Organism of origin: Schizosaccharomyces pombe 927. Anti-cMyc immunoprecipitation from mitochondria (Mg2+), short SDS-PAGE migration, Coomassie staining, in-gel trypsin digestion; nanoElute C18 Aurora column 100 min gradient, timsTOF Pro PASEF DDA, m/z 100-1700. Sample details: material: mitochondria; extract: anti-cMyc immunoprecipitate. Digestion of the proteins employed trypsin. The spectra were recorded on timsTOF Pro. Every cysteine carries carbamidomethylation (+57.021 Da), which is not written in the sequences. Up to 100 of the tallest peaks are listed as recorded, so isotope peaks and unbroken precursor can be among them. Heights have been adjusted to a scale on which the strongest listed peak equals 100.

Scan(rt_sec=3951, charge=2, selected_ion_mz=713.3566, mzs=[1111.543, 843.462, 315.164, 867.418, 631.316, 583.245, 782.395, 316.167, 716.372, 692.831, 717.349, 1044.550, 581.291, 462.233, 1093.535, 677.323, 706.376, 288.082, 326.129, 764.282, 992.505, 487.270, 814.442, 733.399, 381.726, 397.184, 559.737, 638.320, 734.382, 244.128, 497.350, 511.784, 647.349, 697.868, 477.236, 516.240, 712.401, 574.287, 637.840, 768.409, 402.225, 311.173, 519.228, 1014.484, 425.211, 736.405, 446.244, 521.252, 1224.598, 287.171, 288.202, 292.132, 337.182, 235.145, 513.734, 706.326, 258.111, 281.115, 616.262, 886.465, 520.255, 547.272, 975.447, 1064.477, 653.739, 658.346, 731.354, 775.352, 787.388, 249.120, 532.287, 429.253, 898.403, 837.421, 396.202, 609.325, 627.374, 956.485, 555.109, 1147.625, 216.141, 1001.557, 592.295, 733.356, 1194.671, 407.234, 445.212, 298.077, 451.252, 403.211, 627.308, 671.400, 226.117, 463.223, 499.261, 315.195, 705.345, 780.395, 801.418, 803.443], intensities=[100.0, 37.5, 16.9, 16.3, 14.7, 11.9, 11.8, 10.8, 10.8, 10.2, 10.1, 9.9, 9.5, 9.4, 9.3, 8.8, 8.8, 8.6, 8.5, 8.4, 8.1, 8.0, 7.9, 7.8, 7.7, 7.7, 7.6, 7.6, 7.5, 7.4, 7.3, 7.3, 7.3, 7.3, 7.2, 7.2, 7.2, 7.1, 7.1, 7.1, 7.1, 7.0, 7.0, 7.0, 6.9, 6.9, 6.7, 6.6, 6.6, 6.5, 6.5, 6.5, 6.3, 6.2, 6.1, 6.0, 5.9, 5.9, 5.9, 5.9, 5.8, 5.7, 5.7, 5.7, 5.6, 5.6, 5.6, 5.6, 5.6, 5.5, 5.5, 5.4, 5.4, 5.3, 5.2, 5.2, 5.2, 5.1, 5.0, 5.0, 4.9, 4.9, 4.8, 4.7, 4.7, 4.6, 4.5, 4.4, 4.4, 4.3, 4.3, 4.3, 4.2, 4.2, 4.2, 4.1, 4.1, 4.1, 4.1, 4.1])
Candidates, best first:
1. GSVAPFSGNKVTFD (almost certain)
Mods: none
Formula: C64H96N16O21
Monoisotopic mass: 1424.6936 Da
Precursor mass error: +3.5 ppm
Share of listed intensity explained: 32%
Backbone bonds with an ion: 8 of 13
From protein: Protein gar2 (gar2, P41891)
Species: Schizosaccharomyces pombe
Peak assignments: 226.117 [b3-18]; 244.128 [b3]; 281.115 [y2]; 287.171 [a4]; 315.164 [b4]; 316.167 [internal APF]; 425.211 [y8-18(2+)]; 463.223 [y4-18]; 547.272 [y10-18(2+)]; 592.295 [y5-17]; 609.325 [y5]; 631.316 [internal PFSGNK]; 637.840 [b13-18(2+)]; 638.320 [b13-17(2+)]; 705.345 [y6-18]; 780.395 [y7]; 867.418 [y8]; 1014.484 [y9]; 1044.550 [b11]; 1093.535 [y10-18]; 1111.543 [y10]